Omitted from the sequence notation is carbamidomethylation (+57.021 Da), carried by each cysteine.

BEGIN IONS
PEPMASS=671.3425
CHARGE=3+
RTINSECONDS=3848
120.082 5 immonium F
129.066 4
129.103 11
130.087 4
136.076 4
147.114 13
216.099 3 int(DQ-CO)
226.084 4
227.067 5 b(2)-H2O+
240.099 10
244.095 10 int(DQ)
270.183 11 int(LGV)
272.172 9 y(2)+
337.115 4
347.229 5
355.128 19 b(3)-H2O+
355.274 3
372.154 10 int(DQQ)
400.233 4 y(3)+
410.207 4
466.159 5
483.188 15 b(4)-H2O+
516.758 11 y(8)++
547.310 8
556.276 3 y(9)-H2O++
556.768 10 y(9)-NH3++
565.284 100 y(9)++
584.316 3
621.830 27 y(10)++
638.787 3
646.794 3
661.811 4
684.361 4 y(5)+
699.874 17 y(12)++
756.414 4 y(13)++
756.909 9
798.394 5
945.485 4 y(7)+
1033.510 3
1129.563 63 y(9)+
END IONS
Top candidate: EDQQLGVIPSFNHFQPR
How sure: firm, 99%
PTMs: none
Calculated monoisotopic mass: 2010.9912 Da
Precursor error: +7.2 ppm
Protein: Chondroitin sulfate synthase 3 (CHSY3, Q70JA7)
Residues: 442-458
Protein's organism: Homo sapiens
Measured neutral mass: 2011.006 Da

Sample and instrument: The sample originates from Homo sapiens. The digestion used trypsin. The spectra were recorded with HCD fragmentation.